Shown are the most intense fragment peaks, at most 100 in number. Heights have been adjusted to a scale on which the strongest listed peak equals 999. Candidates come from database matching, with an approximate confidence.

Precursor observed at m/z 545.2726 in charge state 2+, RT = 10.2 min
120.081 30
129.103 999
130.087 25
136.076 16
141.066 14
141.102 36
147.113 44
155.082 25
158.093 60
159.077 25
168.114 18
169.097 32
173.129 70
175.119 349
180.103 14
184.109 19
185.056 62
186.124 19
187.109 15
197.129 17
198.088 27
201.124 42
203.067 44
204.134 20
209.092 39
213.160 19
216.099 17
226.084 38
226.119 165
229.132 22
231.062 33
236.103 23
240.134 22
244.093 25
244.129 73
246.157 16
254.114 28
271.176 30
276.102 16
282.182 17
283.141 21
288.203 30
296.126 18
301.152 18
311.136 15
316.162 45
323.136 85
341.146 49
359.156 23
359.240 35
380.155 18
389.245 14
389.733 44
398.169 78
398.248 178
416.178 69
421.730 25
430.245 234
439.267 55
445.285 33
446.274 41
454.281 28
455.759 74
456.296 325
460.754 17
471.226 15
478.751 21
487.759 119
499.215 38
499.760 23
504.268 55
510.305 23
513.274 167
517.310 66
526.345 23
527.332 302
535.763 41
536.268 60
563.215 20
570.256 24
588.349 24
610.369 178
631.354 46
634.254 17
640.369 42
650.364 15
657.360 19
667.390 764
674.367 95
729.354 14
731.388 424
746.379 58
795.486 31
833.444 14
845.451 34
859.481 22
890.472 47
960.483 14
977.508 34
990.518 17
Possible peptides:
- DDKGM(ox)APALR - 99%
PTMs: oxidation on M5
Share of listed intensity explained: 57%
Source protein: Plasminogen activator inhibitor 1 (SERPINE1, P05121)
Protein's organism: Homo sapiens
Measured neutral mass: 1088.531 Da
Cleavage: one end was not made by the enzyme
What each peak is: 158.09 is y1-NH3, 175.12 is y1, 203.07 is a2, 231.06 is b2, 240.13 is int(APA), 271.18 is y2-NH3, 276.10 is int(GM(ox)A), 282.18 is int(PAL), 288.20 is y2, 301.15 is int(DKG), 341.15 is b3-H2O, 359.16 is b3, 359.24 is y3, 398.17 is b4-H2O, 398.25 is y8-CH4SO^2, 416.18 is b4, 421.73 is y8-NH3^2, 430.25 is y8^2, 439.27 is y4-NH3, 455.76 is y9-CH4SO^2, 456.30 is y4, 478.75 is y9-H2O^2, 487.76 is y9^2, 499.22 is b5-CH4SO, 510.31 is y5-NH3, 513.27 is parent-CH4SO^2, 527.33 is y5, 536.27 is parent-H2O^2, 563.22 is b5, 570.26 is b6-CH4SO, 610.37 is y6-CH4SO, 634.25 is b6, 667.39 is y7-CH4SO, 674.37 is y6, 731.39 is y7, 795.49 is y8-CH4SO, 859.48 is y8

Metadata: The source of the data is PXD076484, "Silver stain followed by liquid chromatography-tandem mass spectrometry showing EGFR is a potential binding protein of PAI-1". Biological source: Homo sapiens. Recorded for this sample: strain: Panc-1; material: pancreatic ductal adenocarcinoma cells; treatment: pull-down with bait Flag-PAI-1; extract: anti-Flag immunoprecipitate. Digest: trypsin. Run on Q Exactive Plus, fragmented with HCD.